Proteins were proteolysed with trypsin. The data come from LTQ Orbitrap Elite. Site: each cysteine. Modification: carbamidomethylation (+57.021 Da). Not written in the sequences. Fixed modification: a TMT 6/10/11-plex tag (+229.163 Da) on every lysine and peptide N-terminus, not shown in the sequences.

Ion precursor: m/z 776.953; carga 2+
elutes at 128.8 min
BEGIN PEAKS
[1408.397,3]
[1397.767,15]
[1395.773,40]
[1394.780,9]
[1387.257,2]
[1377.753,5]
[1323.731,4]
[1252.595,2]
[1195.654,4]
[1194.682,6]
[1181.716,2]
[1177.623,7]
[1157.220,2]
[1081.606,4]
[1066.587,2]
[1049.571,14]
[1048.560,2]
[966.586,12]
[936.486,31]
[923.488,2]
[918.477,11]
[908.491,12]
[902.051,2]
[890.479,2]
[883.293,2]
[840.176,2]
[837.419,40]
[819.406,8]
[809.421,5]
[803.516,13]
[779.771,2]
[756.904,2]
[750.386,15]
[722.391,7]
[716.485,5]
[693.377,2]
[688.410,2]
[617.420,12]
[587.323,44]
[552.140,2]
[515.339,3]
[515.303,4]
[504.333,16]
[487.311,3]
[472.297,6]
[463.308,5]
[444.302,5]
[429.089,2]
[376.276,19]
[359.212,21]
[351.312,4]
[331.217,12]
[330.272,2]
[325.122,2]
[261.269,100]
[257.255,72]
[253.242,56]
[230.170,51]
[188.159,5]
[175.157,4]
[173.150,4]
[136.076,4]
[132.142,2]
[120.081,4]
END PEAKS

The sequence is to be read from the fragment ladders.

For the precursor at m/z 776.953 in charge state 2+, the neutral mass is 1551.891 Da.

The y series goes from the C-terminus, and its starting value is water plus a proton (19.018):
y1 376.276: +357.258 = K(+229.16)
y2 504.333: +128.057 = Q
y3 617.420: +113.087 = L/I
y4 716.485: +99.065 = V
y5 803.516: +87.031 = S
y6 966.586: +163.070 = Y
y7 1081.606: +115.020 = D
y8 1194.682: +113.076 = L/I
Delta (MH+ - last y): 358.22 = E with the terminal +229.16

b-ion ladder, read starting at the N-terminus, from a single proton (1.007):
b1 359.212: +358.205 = E with the terminal +229.16
b2 472.297: +113.085 = L/I
b3 587.323: +115.026 = D
b4 750.386: +163.063 = Y
b5 837.419: +87.033 = S
b6 936.486: +99.067 = V
b7 1049.571: +113.085 = L/I
b8 1177.623: +128.052 = Q
Step from the final b ion to the whole peptide (MH+ - H2O): 357.27 = K(+229.16)

The matched peptide is ELDYSVIQK, calculated mass 1551.891 Da. Telling L from I takes more than these masses.

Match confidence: near certain
Peaks accounted for:
| m/z | ion |
|---|---|
| 376.276 | y1 |
| 504.333 | y2 |
| 617.420 | y3 |
| 716.485 | y4 |
| 803.516 | y5 |
| 966.586 | y6 |
| 1081.606 | y7 |
| 1194.682 | y8 |
| 359.212 | b1 |
| 472.297 | b2 |
| 587.323 | b3 |
| 750.386 | b4 |
| 837.419 | b5 |
| 936.486 | b6 |
| 1049.571 | b7 |
| 1177.623 | b8 |
| 487.311 | y2-NH3 |
| 819.406 | b5-H2O |
| 918.477 | b6-H2O |
| 331.217 | a1 |
| 444.302 | a2 |
| 722.391 | a4 |
| 809.421 | a5 |
| 908.491 | a6 |
| 136.076 | immonium Y |
| 230.170 | intact tag |